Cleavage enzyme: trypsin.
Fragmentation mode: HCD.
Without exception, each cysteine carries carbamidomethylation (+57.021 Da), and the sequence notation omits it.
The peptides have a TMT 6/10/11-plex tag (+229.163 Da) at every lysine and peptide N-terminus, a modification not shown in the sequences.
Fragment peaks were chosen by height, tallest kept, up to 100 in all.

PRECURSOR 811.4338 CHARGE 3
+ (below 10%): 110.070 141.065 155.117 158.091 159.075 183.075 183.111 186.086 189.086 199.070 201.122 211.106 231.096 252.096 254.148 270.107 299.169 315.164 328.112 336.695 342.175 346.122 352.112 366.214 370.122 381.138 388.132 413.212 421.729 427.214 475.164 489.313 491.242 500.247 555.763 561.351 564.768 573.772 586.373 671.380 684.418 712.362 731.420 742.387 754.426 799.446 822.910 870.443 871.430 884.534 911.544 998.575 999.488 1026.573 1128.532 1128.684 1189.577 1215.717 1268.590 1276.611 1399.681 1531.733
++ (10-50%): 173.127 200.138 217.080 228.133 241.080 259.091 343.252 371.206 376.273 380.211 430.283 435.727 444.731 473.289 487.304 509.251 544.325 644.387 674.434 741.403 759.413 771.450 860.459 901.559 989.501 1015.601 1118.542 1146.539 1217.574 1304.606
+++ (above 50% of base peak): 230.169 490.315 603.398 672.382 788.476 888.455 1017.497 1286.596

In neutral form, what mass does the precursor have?
With 1.00728 as the proton mass, (m/z − 1.00728) × 3 = 2431.280 Da.

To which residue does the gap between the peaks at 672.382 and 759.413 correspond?
The step is 87.031; serine (S) has residue mass 87.032 and matches it.

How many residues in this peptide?
Length: 19 residues.

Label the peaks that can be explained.
y1 +K (376.273), y2 +N (490.315), y3 +I (603.398), y4 +A (674.434), y5 +N (788.476), y6 +L (901.559), y7 +N (1015.601), y8 +I (1128.684), y9 +S (1215.717), b1 +L (343.252), b2 +S (430.283), b3 +G (487.304), b4 +G (544.325), b5 +Q (672.382), b6 +S (759.413), b7 +E (888.455), b8 +E (1017.497), b9 +E (1146.539), b10 +A (1217.574), b11 +S (1304.606), b13 +IN (1531.733), y2-NH3 (473.289), y3-NH3 (586.373), y5-NH3 (771.450), y6-NH3 (884.534), y7-NH3 (998.575), b6-H2O (741.403), b6-NH3 (742.387), b7-H2O (870.443), b7-NH3 (871.430), b8-H2O (999.488), b9-H2O (1128.532), b11-H2O (1286.596), b12-H2O (1399.681), a5 (644.387), a6 (731.420), a7 (860.459), a8 (989.501), a9 (1118.542), a10 (1189.577), a11 (1276.611), int(AS-H2O) (141.065), int(GQ-CO) (158.091), int(AS) (159.075), int(SI-CO) (173.127), int(SI-H2O) (183.111), int(GQ) (186.086), int(SE-CO) (189.086), int(SE-H2O) (199.070), int(IN-CO) (200.138), int(SI) (201.122), int(SE) (217.080), int(IN) (228.133), int(EE-CO) (231.096), int(EE-H2O) (241.080), int(EE) (259.091), int(LNA) (299.169), int(SIN) (315.164), int(SEE-H2O) (328.112), int(NLN) (342.175), int(SEE) (346.122), int(EEE-H2O) (370.122), int(EEE) (388.132), int(NLNA) (413.212), int(SEEE) (475.164), intact tag (230.169)

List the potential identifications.
LSGGQSEEEASINLNAINK
Est. probability: 0.99
Also possible: none

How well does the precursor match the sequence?
Since the calculated m/z is 811.4393, the error works out to -6.8 ppm.

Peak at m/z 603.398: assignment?
It is y3 at m/z 603.398: the last 3 residues (INK), charge 1+.

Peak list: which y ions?
y1, y2, y3, y4, y5, y6, y7, y8 and y9.

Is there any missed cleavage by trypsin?
No, none.